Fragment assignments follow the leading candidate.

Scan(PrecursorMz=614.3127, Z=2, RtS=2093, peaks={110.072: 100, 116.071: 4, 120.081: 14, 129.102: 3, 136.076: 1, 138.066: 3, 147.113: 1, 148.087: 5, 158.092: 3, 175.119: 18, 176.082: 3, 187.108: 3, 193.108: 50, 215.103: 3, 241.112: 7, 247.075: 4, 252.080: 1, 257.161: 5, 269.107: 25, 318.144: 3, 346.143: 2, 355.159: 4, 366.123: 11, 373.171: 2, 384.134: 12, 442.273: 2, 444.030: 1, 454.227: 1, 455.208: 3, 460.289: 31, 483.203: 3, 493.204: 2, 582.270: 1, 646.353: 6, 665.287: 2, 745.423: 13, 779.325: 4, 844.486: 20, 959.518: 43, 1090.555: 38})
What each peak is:
y1: 175.119
y4: 460.289
y6: 646.353
y7: 745.423
y8: 844.486
y9: 959.518
y10: 1090.555
b2: 269.107
b3: 384.134
b4: 483.203
b5: 582.270
y1-NH3: 158.092
y2-NH3: 257.161
y4-H2O: 442.273
b3-H2O: 366.123
a2: 241.112
a4: 455.208
internal SV: 187.108
internal DV: 215.103
internal MD: 247.075
internal MDV: 346.143
internal VADS: 373.171
Imm-H: 110.072
Proposed peptide: HMDVVADSVVR
Certainty: almost certain, 99%
Theoretical neutral mass: 1226.6078 Da
Error: +2.5 ppm
Share of listed intensity explained: 78%
Order not fixed by the main ion series: A6-D7, S8-V10

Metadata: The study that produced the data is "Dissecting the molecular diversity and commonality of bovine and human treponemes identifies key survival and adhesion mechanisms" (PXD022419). Conditions of this sample: material: cell pellet. Proteolysis: trypsin. Spectra were acquired on Q Exactive.